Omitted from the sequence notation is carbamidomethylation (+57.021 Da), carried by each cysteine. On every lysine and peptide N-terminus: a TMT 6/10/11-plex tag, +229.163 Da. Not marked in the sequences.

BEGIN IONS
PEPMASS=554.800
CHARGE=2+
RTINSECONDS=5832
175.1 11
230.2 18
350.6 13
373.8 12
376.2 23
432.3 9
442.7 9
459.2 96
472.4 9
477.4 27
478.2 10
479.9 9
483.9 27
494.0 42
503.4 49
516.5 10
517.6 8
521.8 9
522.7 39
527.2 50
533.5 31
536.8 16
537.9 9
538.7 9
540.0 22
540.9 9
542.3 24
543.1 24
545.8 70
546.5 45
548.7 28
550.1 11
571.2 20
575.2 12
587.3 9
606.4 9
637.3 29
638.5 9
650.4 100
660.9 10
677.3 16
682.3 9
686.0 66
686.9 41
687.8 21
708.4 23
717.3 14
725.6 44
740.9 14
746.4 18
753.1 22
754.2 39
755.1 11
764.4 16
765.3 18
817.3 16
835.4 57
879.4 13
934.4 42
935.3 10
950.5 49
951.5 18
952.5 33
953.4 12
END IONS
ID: NDFASAVR (confidence 0.99)
Mods: only the fixed ones
Backbone bonds with an ion: 7 of 7
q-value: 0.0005
Interpreted peaks:
y6: 650.4
b2: 459.2
precursor-H2O^2: 545.8
b6: 835.4
y5: 503.4
b7: 934.4
b5-H2O: 746.4
y7: 765.3
b4: 677.3
b5: 764.4
y1: 175.1
b7 isotope: 935.3
b3: 606.4
y4: 432.3

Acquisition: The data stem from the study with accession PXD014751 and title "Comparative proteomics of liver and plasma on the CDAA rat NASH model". Sample source (organism): Rattus norvegicus. Conditions of this sample: strain: Han Wistar (RjHan:WI); time: 12 weeks on diet; diet: CDAA and CSAA animals mixed in one TMT plex. Enzymatic digestion was performed using trypsin. The instrument was Orbitrap Fusion Lumos, and the fragmentation method was CID. Fragment masses are of low resolution, good to about 0.5 m/z.